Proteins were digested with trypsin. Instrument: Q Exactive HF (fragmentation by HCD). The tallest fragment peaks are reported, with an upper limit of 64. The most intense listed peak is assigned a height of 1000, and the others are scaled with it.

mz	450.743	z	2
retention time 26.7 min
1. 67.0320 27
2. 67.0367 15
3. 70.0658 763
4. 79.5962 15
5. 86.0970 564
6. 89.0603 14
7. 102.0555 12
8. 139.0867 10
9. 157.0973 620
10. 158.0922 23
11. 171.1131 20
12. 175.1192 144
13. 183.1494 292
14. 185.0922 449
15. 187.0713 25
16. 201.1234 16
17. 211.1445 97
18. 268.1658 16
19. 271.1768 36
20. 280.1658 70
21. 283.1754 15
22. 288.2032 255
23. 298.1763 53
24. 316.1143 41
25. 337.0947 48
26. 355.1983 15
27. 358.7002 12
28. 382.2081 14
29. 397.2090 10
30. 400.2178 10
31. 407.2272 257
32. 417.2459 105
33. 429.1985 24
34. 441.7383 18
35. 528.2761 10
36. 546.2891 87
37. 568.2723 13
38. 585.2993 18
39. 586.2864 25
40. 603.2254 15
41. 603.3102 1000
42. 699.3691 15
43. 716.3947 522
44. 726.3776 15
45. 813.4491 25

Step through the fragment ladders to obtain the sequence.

Converting the precursor at m/z 450.743 (2+) to neutral mass gives 899.471 Da.

y series, read from the C-terminus, starting from water plus a proton (19.018):
y1 175.1192: +156.1014 = R
y2 288.2032: +113.0840 = L/I
y3 417.2459: +129.0427 = E
y4 546.2891: +129.0432 = E
y5 603.3102: +57.0211 = G
y6 716.3947: +113.0845 = L/I
y7 813.4491: +97.0544 = P
The gap from the last y ion to the whole peptide (MH+) is 87.03, which corresponds to S

Take a proton (1.007) as the start and read the b series from the N-terminus:
b2 185.0922: +184.0849 = a gap consistent with P + S
b3 298.1763: +113.0841 = L/I
b4 355.1983: +57.0220 = G

SPLGEELR, calculated mass 899.471 Da, is the peptide that was matched. Caveat: nothing in these steps tells L from I.

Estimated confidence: almost certain
Annotated peaks: P immonium = 70.0658, L/I immonium = 86.0970, E immonium = 102.0555, a2 = 157.0973, y1-17 = 158.0922, internal LG = 171.1131, y1 = 175.1192, internal PL-28 = 183.1494, b2 = 185.0922, internal GE = 187.0713, internal PL = 211.1445, internal PLG = 268.1658, y2-17 = 271.1768, b3-18 = 280.1658, y2 = 288.2032, b3 = 298.1763, internal GEE = 316.1143, b4 = 355.1983, y6^2+ = 358.7002, internal PLGE = 397.2090, y3-17 = 400.2178, y7^2+ = 407.2272, y3 = 417.2459, internal LGEE = 429.1985, precursor-18^2+ = 441.7383, y4-18 = 528.2761, y4 = 546.2891, y5-18 = 585.2993, y5-17 = 586.2864, y5 = 603.3102, y6-17 = 699.3691, y6 = 716.3947, y7 = 813.4491